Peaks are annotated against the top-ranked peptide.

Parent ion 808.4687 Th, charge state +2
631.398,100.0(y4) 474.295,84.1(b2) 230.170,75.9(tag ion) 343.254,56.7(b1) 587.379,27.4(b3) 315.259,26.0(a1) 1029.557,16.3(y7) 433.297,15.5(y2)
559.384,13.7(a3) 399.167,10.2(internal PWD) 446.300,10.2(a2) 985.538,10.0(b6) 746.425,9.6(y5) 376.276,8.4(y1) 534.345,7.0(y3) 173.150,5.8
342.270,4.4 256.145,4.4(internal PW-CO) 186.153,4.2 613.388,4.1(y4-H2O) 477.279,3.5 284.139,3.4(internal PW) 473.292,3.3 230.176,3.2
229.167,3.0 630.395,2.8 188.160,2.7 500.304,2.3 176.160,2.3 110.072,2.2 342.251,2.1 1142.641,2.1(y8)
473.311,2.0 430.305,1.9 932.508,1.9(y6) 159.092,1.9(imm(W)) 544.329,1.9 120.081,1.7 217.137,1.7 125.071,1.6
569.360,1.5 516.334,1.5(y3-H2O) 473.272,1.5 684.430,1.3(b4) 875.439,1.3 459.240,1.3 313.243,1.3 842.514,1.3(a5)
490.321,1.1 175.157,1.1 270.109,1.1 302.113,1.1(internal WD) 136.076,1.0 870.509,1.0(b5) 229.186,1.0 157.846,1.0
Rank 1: (tmt)-IMLPWDPTGK(tmt) (99%)
Modifications: a TMT 6/10/11-plex tag on the N-terminus and a TMT 6/10/11-plex tag on K10 | Formula: C70[13C]8H124N14[15N]2O18S | Theoretical neutral mass: 1614.9209 Da | Precursor mass error: +1.2 ppm | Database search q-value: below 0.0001 | Source protein: Small ribosomal subunit protein uS3 (RPS3, P23396) | Position in protein: 188-197 | Observed mass: 1614.923 Da | Residues the ladder does not order: none

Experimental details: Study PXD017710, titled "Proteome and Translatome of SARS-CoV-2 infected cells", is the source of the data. This one is from Homo sapiens. Experimental condition: run type: fraction series; material: cells; fraction: 7. The proteins were cleaved with trypsin. Mass spectrometer Q Exactive HF, fragmentation HCD.